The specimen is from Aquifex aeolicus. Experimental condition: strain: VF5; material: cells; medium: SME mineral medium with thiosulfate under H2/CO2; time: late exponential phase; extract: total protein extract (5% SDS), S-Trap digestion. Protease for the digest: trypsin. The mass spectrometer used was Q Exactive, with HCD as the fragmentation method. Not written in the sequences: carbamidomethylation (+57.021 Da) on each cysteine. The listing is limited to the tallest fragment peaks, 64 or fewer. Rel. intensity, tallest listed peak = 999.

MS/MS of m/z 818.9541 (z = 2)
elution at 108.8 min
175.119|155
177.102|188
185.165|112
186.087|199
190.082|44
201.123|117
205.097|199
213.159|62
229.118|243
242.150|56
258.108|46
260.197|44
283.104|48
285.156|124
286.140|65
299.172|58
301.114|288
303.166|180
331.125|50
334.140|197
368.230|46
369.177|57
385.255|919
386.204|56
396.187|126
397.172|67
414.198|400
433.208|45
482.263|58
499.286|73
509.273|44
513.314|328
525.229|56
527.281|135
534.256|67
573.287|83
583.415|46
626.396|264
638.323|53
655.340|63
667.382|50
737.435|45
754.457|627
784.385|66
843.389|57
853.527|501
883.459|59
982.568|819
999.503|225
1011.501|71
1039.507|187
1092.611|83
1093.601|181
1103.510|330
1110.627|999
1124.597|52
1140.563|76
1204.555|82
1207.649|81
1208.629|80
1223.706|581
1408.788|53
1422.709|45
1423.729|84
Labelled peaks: y1 +R (175.119), y3 +PI (385.255), y4 +Q (513.314), y5 +L (626.396), y6 +Q (754.457), y7 +V (853.527), y8 +E (982.568), y9 +Q (1110.627), y10 +L (1223.706), y12 +GQ (1408.788), b2 +LD (229.118), b3 +G (286.140), b4 +Q (414.198), b5 +L (527.281), b6 +Q (655.340), b7 +E (784.385), b8 +V (883.459), b9 +Q (1011.501), b10 +L (1124.597), y3-NH3 (368.230), y6-NH3 (737.435), y9-H2O (1092.611), y9-NH3 (1093.601), y11-H2O++ (667.382), b4-H2O (396.187), b4-NH3 (397.172), b5-H2O (509.273), a2 (201.123), a4 (386.204), a5 (499.286), int(GQ) (186.087), int(QL) (242.150), int(QE) (258.108), int(GQL) (299.172), int(DGQ) (301.114)
Possible peptides:
1. LDGQLQEVQLQPIR	confident
PTMs: none
Calculated mass: 1635.8944 Da
Precursor mass error: -0.5 ppm
Matched intensity: 73%
Bond coverage: 11 of 13
Source protein: Oxaloacetate decarboxylase alpha chain (oadA, O67544)
Residues: 503-516
Species: Aquifex aeolicus
Neutral mass: 1635.894 Da
Residues whose order the peaks leave open: L1-D2, P12-I13